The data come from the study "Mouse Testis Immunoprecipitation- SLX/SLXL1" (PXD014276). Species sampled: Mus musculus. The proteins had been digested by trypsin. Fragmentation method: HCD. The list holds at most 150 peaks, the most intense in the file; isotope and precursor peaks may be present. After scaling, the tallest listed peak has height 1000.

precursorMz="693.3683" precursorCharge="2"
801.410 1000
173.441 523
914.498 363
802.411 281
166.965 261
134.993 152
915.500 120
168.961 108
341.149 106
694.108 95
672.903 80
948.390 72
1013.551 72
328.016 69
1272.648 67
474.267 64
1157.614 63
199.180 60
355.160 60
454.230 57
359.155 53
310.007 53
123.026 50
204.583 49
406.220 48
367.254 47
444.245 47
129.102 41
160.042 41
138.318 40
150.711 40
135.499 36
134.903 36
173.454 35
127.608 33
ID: IDGSVLPTEAEVR
Estimated confidence: 0.99
Other possibilities: none
Explained intensity: 51% | Bond coverage: 6 of 12 | Organism: Mus musculus | Measured neutral mass: 1384.722 Da
Identified fragments: 355.160 b4-H2O; 359.155 int(DGSV); 454.230 b5-H2O; 474.267 y4; 801.410 y7; 802.411 y7 13C; 914.498 y8; 915.500 y8 13C; 1013.551 y9; 1157.614 y11; 1272.648 y12